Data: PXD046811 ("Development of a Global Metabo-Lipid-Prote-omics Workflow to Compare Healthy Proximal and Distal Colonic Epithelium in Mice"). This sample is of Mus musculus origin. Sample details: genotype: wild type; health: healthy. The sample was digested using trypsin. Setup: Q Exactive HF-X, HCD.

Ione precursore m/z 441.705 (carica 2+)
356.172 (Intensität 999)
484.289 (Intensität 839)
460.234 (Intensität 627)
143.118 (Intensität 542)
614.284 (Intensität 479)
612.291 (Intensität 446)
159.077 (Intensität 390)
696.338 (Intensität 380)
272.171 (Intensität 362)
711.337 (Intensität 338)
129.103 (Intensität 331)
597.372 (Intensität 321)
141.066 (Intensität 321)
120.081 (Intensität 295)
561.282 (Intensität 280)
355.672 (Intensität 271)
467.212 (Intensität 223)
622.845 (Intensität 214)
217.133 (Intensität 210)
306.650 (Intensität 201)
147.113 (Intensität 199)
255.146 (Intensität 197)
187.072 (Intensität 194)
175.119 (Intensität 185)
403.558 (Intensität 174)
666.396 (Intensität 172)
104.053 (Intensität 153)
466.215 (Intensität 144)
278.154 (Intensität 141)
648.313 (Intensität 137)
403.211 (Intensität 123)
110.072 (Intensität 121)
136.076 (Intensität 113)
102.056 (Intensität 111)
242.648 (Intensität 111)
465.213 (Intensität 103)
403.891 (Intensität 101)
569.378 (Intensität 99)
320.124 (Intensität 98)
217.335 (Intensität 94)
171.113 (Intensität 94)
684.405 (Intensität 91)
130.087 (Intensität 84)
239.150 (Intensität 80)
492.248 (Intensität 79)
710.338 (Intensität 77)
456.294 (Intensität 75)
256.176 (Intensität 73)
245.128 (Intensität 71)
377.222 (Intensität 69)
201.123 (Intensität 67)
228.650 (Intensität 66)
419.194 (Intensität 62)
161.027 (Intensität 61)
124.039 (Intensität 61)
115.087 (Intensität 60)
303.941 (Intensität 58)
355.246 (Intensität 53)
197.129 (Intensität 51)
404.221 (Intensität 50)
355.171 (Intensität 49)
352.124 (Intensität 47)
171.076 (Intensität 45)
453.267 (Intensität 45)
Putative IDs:
1. GEGFDVMK, 99%
PTMs: none
Chemical formula: C38H59N9O13S
Calculated mass: 881.3953 Da
Share of listed intensity explained: 20%
From protein: Developmentally-regulated GTP-binding protein 2 (Drg2, Q9QXB9)
Residues: 52-59
Order taken from the database: G1-E2, G3-F4
Peaks accounted for: y1 (147.113), y2 (278.154), y3 (377.222), y4 (492.248), y6 (696.338), b2 (187.072), y1-H2O (129.103), y1-NH3 (130.087), a2 (159.077), imm(E) (102.056), imm(M) (104.053), imm(F) (120.081)